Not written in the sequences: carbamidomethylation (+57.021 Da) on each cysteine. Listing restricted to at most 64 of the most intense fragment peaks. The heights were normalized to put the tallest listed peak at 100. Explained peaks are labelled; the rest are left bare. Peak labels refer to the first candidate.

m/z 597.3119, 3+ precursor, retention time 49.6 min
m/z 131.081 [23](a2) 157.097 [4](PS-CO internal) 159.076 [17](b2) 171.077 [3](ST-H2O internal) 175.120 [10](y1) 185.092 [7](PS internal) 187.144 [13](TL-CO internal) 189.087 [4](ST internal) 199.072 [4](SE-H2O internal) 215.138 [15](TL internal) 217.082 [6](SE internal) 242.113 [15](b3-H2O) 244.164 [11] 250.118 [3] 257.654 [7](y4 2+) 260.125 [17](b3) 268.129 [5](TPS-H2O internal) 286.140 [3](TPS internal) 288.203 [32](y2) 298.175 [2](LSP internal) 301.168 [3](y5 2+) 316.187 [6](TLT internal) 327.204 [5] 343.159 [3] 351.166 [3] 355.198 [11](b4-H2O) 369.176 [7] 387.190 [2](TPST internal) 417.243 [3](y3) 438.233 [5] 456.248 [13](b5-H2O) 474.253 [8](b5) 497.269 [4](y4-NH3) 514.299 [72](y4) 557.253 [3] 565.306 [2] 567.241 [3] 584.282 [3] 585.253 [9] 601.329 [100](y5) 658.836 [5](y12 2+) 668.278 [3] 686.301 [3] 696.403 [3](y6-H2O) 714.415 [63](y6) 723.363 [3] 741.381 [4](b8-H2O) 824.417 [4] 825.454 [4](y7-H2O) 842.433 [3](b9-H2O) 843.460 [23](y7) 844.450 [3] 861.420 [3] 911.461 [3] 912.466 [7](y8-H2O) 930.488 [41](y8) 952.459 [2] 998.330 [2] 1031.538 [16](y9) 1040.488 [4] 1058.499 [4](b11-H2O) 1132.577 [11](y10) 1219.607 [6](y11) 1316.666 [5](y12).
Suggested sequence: SATLTPSTTSELSPEIR (0.99)
PTMs: none; Chemical formula: C75H128N20O30; Calculated mass: 1788.9105 Da; Explained intensity: 87%; From protein: GRIP domain-containing protein (SMACR_06837, A0A8S8ZL06); Residues: 144-160; Organism: Sordaria macrospora; Observed mass: 1788.914 Da; Order taken from the database: S1-A2, L4-T5

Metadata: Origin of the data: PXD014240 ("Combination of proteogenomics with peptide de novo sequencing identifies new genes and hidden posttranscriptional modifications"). Taxonomy: Sordaria macrospora. Recorded for this sample: strain: R19027 (wild type); genotype: wild type; genome: PRJNA391581; material: mycelium; time: 7 days; medium: BMM liquid medium; method: trypsin digestion, pH 8. Protease: trypsin.